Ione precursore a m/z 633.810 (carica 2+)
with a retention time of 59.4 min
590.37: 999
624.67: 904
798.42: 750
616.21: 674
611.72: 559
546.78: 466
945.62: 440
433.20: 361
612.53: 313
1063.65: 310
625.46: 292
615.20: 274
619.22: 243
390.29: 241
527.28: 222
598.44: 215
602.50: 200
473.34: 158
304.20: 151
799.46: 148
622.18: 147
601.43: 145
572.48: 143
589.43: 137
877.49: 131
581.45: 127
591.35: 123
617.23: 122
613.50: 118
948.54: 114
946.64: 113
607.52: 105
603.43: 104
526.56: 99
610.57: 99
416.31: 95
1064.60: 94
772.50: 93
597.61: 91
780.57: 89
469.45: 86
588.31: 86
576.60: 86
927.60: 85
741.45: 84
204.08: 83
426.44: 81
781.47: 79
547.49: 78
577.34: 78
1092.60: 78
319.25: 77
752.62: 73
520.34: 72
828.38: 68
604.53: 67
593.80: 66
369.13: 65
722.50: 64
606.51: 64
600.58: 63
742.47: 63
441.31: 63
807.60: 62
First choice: SSFFGTLHAN[+0.9840]GK
Confidence: 99%
Other contenders: none found
Mods: deamidation on N10
Calculated mass: 1265.6041 Da
Explained intensity: 49%
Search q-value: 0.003
Protein match: Malonate-semialdehyde dehydrogenase (iolA, P42412)
Protein's organism: Bacillus subtilis
Neutral mass: 1265.605 Da
Residues the ladder does not order: T6-L7, G11-K12
Fragment assignments: 204.08 y2; 304.20 b3-H2O; 319.25 y3; 390.29 y4; 441.31 a4; 469.45 b4; 473.34 y9(2+); 527.28 y5; 546.78 y10(2+); 590.37 y11(2+); 624.67 p-H2O(2+); 722.50 b7-H2O; 741.45 y7; 780.57 y8-H2O; 798.42 y8; 799.46 y8 13C; 877.49 b8; 927.60 y9-H2O; 945.62 y9; 946.64 y9 13C; 948.54 b9; 1063.65 b10; 1064.60 b10 13C

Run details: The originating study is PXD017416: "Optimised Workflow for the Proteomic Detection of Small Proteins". Sample source (organism): Bacillus subtilis subsp. subtilis str. 168. Experimental condition: strain: 168 trp+; material: cells; extract: Lys-C digest; method: LTQ Orbitrap Elite, CID. The spectra were recorded with CID fragmentation. Fragment m/z values are accurate only to about 0.5.